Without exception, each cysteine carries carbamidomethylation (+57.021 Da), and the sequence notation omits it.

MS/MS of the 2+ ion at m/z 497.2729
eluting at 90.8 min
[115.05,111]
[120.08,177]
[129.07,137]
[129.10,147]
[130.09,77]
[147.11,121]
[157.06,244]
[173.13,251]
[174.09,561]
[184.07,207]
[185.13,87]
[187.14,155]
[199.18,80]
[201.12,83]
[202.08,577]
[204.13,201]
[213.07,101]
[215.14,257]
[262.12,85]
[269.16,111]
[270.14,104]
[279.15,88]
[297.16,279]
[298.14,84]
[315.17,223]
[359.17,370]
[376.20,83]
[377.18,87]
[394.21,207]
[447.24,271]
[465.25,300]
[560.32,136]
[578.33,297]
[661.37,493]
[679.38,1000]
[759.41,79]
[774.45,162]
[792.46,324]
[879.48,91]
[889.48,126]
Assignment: NSLTLQW[+3.9949]K
Est. probability: 90%
Mods: oxidation to kynurenine on W7 | Elemental formula: C44H72N12O14 | Calculated monoisotopic mass: 992.5291 Da | Explained intensity: 70% | Bonds covered: 5 of 7 | Protein: Fibronectin type-III domain-containing protein 3A (FNDC3A, Q9Y2H6) | Position in protein: 385-392 | Species: Homo sapiens | Observed mass: 992.531 Da | Residues whose order the peaks leave open: N1-S2, Q6-W7
Fragment matches: y1-18 129.10; y1-17 130.09; y1 147.11; internal-SL-28 173.13; a2 174.09; b2-18 184.07; internal-LT-28 187.14; internal-SL 201.12; b2 202.08; internal-LT 215.14; b3-18 297.16; b3-17 298.14; b3 315.17; y3-18 447.24; y3 465.25; y4-18 560.32; y4 578.33; y5-18 661.37; y5 679.38; y6-18 774.45; y6 792.46

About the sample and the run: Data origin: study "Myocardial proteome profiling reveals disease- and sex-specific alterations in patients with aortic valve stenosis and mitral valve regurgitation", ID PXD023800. The sample material stems from Homo sapiens. Experimental condition: run type: pooled QC; method: Q Exactive HF-X, label-free data-dependent acquisition, unfractionated. Protein digestion was performed with trypsin. The fragments were produced by HCD.